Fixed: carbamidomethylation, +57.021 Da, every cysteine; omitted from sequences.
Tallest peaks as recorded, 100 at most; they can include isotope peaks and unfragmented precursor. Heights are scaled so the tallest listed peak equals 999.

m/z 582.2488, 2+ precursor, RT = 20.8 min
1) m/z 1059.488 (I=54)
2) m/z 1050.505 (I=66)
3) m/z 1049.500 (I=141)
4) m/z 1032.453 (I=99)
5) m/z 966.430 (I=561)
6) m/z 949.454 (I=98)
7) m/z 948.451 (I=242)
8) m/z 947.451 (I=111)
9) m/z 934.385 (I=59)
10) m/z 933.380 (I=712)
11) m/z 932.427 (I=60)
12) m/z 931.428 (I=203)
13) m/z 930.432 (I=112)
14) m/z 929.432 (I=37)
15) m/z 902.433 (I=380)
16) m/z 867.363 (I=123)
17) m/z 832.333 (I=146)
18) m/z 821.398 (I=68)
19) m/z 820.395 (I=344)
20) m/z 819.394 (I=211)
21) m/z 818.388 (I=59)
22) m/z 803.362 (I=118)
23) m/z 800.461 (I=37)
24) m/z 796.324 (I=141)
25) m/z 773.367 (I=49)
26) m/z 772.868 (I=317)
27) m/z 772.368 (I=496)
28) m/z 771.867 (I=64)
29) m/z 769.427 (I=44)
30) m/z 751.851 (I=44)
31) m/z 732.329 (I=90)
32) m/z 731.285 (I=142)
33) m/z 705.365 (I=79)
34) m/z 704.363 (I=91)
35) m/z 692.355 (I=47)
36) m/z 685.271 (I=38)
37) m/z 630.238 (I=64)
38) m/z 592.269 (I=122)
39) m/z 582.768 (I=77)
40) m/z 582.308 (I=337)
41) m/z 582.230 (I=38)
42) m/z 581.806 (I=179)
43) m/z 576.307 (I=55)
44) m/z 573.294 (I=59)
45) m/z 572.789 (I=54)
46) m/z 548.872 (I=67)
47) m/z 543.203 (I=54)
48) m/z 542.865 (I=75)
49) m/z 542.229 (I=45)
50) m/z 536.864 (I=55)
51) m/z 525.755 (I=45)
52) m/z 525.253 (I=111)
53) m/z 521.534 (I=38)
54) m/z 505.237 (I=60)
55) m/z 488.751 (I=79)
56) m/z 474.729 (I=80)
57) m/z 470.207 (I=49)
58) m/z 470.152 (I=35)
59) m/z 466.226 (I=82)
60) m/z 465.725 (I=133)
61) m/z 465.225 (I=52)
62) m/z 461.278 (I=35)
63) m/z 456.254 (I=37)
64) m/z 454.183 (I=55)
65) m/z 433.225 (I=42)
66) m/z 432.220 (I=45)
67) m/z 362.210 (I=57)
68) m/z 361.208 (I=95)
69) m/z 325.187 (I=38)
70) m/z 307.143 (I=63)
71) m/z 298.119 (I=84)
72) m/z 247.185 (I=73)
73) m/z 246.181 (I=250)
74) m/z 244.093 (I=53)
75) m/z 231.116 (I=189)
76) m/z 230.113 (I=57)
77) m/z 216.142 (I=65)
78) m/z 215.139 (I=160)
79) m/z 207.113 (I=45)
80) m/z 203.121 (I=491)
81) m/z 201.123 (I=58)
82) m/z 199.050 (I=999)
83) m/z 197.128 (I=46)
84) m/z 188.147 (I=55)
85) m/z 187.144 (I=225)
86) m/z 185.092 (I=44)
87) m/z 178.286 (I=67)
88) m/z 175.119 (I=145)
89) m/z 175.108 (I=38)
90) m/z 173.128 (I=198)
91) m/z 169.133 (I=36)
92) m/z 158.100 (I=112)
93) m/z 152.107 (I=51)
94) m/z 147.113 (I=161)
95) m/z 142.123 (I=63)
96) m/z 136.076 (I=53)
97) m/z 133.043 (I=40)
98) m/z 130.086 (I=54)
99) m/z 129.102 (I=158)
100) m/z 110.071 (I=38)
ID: MVTTTCYCK
Estimated confidence: confident, 99%
Formula: C47H78N12O16S3
Calculated mass: 1162.4821 Da
Precursor mass error: +0.8 ppm
Protein match: NF-X1-type zinc finger protein NFXL1 (NFXL1, Q6ZNB6)
Position in protein: 284-292
Precursor neutral mass: 1162.483 Da
Order not shown by the fragments: none
Ions assigned: 147.113 -> y1; 307.143 -> y2; 470.207 -> y3; 630.238 -> y4; 731.285 -> y5; 832.333 -> y6; 933.380 -> y7; 1032.453 -> y8; 231.116 -> b2; 129.102 -> y1-H2O; 130.086 -> y1-NH3; 203.121 -> a2; 133.043 -> imm C(cam); 136.076 -> imm Y; 934.385 -> y7 M+1

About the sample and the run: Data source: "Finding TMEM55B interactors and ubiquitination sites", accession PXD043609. The analysed material came from Homo sapiens. The study asks how the lysosomal protein TMEM55B coordinates cellular responses to oxidative stress. GFP-tagged TMEM55B (wild type or the PPXY-motif mutant P66A) was immunoprecipitated from U2OS cells treated with or without sodium arsenite, and the interactors and ubiquitination sites of TMEM55B were identified by mass spectrometry. The peptides come from proteins digested with trypsin. Acquisition details: instrument Orbitrap Fusion Lumos, fragmentation HCD.